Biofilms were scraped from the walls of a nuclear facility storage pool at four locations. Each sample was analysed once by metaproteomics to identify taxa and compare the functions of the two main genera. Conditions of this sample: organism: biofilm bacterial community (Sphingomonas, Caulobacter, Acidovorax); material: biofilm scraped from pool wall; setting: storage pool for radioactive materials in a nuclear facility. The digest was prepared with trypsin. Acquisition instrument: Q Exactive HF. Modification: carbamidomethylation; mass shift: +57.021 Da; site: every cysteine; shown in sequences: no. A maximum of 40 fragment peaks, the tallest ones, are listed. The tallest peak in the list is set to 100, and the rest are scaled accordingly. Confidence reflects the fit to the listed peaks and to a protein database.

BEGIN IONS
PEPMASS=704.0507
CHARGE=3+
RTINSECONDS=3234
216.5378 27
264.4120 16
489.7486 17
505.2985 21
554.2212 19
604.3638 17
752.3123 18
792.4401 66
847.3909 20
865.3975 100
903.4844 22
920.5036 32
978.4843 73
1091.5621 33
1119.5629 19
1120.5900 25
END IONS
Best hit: AEHDTPTLILVQSTVSGTLK
Confidence: 90%
Formula: C92H156N24O32 | Bonds covered: 9 of 19 | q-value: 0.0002 | Order not shown by the fragments: A1-T5, P6-T7, S13-T14, S16-K20
Assignments:
b9 2+: 489.7486
y5: 505.2985
b5: 554.2212
y6: 604.3638
b7: 752.3123
y8: 792.4401
b8-H2O: 847.3909
b8: 865.3975
y9-NH3: 903.4844
y9: 920.5036
b9: 978.4843
b10: 1091.5621